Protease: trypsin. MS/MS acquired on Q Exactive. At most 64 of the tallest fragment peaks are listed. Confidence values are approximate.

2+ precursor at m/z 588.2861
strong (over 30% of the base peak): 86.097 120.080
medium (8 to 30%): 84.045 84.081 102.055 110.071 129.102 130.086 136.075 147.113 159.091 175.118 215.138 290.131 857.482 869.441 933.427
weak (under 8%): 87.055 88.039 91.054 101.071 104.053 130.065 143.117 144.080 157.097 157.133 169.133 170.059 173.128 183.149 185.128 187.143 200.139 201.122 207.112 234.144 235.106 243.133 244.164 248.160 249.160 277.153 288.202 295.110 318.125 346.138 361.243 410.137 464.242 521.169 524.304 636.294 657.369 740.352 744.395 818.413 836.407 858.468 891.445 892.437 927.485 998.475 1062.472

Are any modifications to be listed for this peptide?
Yes, list oxidation on M5.

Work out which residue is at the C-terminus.
K, that is, lysine.

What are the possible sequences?
IEDFM[Oxidation]YLTK
Confidence: 99%

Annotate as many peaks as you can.
147.113 -> y1 +K, 248.160 -> y2 +T, 361.243 -> y3 +L, 524.304 -> y4 +Y, 818.413 -> y6 +FM[Oxidation], 933.427 -> y7 +D, 1062.472 -> y8 +E, 243.133 -> b2 +IE, 129.102 -> y1-18, 130.086 -> y1-17, 869.441 -> y7-64, 998.475 -> y8-64, 215.138 -> a2, 249.160 -> internal-YL-28, 277.153 -> internal-YL, 295.110 -> internal-FM[Oxidation], 410.137 -> internal-DFM[Oxidation], 84.045 -> Imm-E-18, 84.081 -> Imm-K-17, 86.097 -> Imm-L/I, 88.039 -> Imm-D, 102.055 -> Imm-E, 104.053 -> Imm-M, 120.080 -> Imm-F, 136.075 -> Imm-Y

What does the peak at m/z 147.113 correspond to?
That's y1 at m/z 147.113, in other words the last residue (K), charge 1+.

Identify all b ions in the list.
b2.